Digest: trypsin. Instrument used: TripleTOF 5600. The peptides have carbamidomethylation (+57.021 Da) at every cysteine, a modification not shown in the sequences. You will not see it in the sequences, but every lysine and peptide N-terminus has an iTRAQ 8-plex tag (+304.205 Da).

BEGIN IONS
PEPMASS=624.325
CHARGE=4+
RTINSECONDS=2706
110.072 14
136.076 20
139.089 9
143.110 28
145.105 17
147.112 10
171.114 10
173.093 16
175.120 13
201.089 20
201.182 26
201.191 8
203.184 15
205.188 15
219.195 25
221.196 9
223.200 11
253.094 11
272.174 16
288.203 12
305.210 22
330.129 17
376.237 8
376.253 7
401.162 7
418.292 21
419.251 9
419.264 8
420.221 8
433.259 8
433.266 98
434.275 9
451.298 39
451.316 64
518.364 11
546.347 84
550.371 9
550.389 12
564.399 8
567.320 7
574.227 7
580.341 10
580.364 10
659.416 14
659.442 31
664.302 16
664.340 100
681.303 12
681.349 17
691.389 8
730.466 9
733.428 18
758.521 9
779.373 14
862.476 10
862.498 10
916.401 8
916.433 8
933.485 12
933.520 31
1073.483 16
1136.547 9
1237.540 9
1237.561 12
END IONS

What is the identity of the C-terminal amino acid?
Arginine, R.

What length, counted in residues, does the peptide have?
Its length is 20 residues.

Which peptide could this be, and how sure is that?
QLLVAEEAVTGYHDPFSGTR
Confidence: very high

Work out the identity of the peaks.
110.072  immonium H
136.076  immonium Y
175.120  y(1)
330.129  int AEE
420.221  y(4)
433.266  b(1)
518.364  a(2)
546.347  b(2)
659.442  b(3)
664.340  y(6)
758.521  b(4)
779.373  y(7)
916.433  y(8)
1237.561  y(11)

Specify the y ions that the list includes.
y1, y4, y6, y7, y8 and y11.